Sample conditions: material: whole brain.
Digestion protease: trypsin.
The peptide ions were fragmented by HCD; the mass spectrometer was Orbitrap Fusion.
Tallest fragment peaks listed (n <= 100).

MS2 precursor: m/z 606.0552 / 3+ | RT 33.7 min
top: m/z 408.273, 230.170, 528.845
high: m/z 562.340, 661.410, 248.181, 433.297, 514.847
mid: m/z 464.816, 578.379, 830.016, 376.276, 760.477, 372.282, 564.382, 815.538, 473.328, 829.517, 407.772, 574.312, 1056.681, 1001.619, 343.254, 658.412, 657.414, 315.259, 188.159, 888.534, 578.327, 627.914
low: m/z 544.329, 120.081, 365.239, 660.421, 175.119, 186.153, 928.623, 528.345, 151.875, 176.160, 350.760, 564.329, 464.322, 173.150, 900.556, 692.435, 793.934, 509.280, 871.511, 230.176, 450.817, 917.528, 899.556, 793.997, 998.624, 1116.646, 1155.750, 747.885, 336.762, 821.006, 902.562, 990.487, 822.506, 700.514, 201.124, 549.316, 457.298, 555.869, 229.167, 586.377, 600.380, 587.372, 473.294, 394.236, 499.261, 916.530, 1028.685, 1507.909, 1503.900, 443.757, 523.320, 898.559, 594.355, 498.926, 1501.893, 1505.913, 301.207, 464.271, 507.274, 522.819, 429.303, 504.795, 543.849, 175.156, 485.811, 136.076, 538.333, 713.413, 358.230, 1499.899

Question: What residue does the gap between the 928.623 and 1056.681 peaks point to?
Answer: They sit 128.058 apart, and that matches glutamine (Q) (residue mass 128.059).

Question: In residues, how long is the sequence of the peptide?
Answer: Number of residues: 10.

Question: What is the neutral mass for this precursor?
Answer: Computed: 1815.144 Da. Method: (m/z − 1.00728) × 3.

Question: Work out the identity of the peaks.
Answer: 376.28 y1 | 433.30 y2 | 562.34 y3 | 661.41 y4 | 760.48 y5 | 888.53 y6 | 1001.62 y7 | 1116.65 y8 | 343.25 b1 | 700.51 b2 | 350.76 b2++ | 815.54 b3 | 408.27 b3++ | 928.62 b4 | 464.82 b4++ | 1056.68 b5 | 528.85 b5++ | 1155.75 b6 | 578.38 b6++ | 627.91 b7++ | 692.44 b8++ | 544.33 y3-H2O | 871.51 y6-NH3 | 315.26 a1 | 1028.69 a5 | 600.38 p-NH3+++ | 473.29 internal-K(tmt)D | 586.38 internal-K(tmt)DI | 230.17 intact tag

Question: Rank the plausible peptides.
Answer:
* (tmt)-LK(tmt)DIQVVEGK(tmt) | 99%

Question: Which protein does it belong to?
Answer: NudC domain-containing protein 1 (Nudcd1, A0A9K3Y8F7), residues 312 to 321.

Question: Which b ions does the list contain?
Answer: b1, b2, b3, b4, b5, b6, b7 and b8.

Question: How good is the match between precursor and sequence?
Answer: The calculated m/z is 606.0552, so the error is 0.0 ppm.

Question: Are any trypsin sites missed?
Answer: The missed-cleavage count is 1, with no cut after K2.